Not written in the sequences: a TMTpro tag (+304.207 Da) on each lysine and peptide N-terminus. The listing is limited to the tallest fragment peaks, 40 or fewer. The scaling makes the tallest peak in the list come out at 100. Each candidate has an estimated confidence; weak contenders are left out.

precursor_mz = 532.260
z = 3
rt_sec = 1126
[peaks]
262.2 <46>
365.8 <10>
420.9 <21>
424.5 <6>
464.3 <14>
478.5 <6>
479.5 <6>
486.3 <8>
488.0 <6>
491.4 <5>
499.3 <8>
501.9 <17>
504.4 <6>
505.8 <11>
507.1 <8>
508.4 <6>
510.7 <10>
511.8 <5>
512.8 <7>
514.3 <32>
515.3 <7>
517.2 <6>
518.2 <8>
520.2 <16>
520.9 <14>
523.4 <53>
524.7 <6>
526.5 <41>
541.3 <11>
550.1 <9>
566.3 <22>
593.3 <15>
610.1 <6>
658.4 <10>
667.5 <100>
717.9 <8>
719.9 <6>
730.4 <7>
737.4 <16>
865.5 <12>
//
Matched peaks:
y2 262.2
y4 464.3
y5 593.3
y6 730.4
y6++ 365.8
b4 737.4
b5 865.5
b6++ 501.9
b7++ 566.3
b8++ 610.1
b9++ 667.5
y7-H2O++ 420.9
b9-H2O++ 658.4
prec-H2O+++ 526.5
Proposed peptide: TTTEQHESN[Deamidated]SR
Confidence: near certain
Close rivals: n/a
Molecular formula: C57[13C]7H104N18[15N]2O27
Calculated mass: 1593.7555 Da
Matched intensity: 55%
Bonds covered: 6 of 10
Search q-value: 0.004
Neutral mass: 1593.758 Da

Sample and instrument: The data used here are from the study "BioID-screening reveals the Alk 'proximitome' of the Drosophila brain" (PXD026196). Sample species: Drosophila melanogaster. Sample conditions: material: larval brain; extract: streptavidin pull-down of biotinylated proteins. Digestion enzyme: trypsin. Recorded with CID fragmentation (instrument: Orbitrap Fusion Lumos). Fragment m/z values are accurate only to about 0.5.